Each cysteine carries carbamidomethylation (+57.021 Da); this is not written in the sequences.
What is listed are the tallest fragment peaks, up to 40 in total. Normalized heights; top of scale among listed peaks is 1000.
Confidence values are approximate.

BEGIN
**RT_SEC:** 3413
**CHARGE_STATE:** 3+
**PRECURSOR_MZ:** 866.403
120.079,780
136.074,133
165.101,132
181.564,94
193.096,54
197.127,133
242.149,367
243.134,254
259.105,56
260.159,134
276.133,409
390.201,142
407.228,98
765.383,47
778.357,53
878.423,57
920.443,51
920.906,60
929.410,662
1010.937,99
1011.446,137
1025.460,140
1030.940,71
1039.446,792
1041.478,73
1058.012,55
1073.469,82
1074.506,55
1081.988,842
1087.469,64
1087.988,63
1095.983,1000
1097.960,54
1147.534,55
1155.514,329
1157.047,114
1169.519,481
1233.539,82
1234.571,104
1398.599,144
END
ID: GYNTRATNYNAGDRSTDYGIFQI
Conf.: very likely
Calculated mass: 2596.1942 Da
Share of listed intensity explained: 75%
Bonds covered: 10 of 22
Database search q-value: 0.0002
From protein: Lysozyme C (LYZ, P61626)
Position in protein: 55-77
Taxon: Homo sapiens
Measured neutral mass: 2596.187 Da
Order not shown by the fragments: G1-N8, A11-D13, R14-D17
Ion assignments: 120.079 = F immonium; 136.074 = Y immonium; 193.096 = a2+; 242.149 = y2-H2O+; 243.134 = y2-NH3+; 260.159 = y2+; 276.133 = internal FQ; 390.201 = y3-NH3+; 407.228 = y3+; 878.423 = b8+; 920.906 = b17-NH3++; 929.410 = b17++; 1010.937 = b18++; 1011.446 = b18++ 13C; 1030.940 = b19-NH3++; 1039.446 = b19++; 1041.478 = b9+; 1087.469 = b20-NH3++; 1095.983 = b20++; 1155.514 = b10+; 1169.519 = b21++; 1233.539 = b22++; 1398.599 = b13+

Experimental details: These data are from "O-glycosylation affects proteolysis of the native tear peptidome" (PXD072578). The biological material was derived from Homo sapiens. Sample details: material: tear fluid; extract: endogenous peptides (10 kDa filtrate). The peptides were not produced by a protease digestion step. Fragmentation by HCD; spectra measured on Orbitrap Eclipse.